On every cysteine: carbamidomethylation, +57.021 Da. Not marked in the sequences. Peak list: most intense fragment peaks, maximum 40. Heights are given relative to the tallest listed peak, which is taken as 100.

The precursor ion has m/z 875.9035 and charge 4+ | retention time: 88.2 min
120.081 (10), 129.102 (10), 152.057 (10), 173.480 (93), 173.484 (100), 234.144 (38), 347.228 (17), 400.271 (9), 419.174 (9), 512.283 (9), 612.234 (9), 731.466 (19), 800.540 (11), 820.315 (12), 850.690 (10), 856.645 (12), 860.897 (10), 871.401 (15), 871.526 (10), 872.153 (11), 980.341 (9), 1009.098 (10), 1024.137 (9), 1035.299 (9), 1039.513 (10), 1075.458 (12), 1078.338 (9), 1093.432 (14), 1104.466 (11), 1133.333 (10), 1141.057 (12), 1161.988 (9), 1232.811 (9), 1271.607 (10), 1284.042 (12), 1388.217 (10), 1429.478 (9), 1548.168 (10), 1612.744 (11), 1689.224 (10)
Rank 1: KEAESCDCLQGFQVCHSLGGGTGSGM[Oxidation]GTLLISK
Match probability: 0.60
Fragment annotation:
120.081 10 imm(F)
129.102 10 y1-H2O
152.057 10 n/a
173.480 93 n/a
173.484 100 n/a
234.144 38 y2
347.228 17 y3
400.271 9 n/a
419.174 9 n/a
512.283 9 n/a
612.234 9 n/a
731.466 19 y7
800.540 11 n/a
820.315 12 b7
850.690 10 n/a
856.645 12 n/a
860.897 10 n/a
871.401 15 parent-H2O^4+
871.526 10 y9-CH4SO
872.153 11 n/a
980.341 9 b8
1009.098 10 n/a
1024.137 9 n/a
1035.299 9 n/a
1039.513 10 n/a
1075.458 12 b18^2+
1078.338 9 n/a
1093.432 14 b9
1104.466 11 n/a
1133.333 10 n/a
1141.057 12 n/a
1161.988 9 n/a
1232.811 9 n/a
1271.607 10 n/a
1284.042 12 n/a
1388.217 10 n/a
1429.478 9 n/a
1548.168 10 n/a
1612.744 11 n/a
1689.224 10 n/a

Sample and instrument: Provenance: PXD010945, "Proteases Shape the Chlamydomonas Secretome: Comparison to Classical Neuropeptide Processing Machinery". The sample was obtained from Chlamydomonas reinhardtii. The sample: material: soluble secretome of mating gametes; extract: SDS-PAGE gel slice, tryptic digest. Proteolysis was carried out with trypsin. Note that the data were acquired on Orbitrap Fusion with HCD fragmentation.